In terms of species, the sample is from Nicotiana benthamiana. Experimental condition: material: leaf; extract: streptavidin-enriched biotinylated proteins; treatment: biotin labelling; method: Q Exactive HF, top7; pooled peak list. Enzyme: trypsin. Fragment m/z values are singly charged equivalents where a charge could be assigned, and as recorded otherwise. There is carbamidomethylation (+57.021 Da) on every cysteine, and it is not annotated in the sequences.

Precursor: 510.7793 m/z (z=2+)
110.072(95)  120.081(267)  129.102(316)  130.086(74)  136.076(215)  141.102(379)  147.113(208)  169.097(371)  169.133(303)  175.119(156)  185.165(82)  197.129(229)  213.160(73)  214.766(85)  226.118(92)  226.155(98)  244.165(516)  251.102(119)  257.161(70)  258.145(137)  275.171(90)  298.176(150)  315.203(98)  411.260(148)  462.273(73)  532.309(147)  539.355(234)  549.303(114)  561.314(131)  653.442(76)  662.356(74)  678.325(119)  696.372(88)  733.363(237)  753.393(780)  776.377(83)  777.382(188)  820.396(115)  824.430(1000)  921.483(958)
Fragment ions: y1 +K at 147.113 | y2 +P at 244.165 | y3 +A at 315.203 | y4 +F at 462.273 | y5 +S at 549.303 | y6 +F at 696.372 | y7 +G at 753.393 | y8 +A at 824.430 | y9 +P at 921.483 | b2 +VP at 197.129 | y1-H2O at 129.102 | y1-NH3 at 130.086 | y2-H2O at 226.155 | y3-NH3 at 298.176 | a2 at 169.133 | internal PA-CO at 141.102 | internal PA at 169.097 | internal PAG at 226.118 | immonium F at 120.081
Putative peptide: VPAGFSFAPK
Posterior probability: 99%
Not ruled out: n/a
Modified residues: none | Elemental formula: C50H73N11O12 | Mass error: +0.0 ppm | Bonds covered: 9 of 9 | Measured neutral mass: 1019.544 Da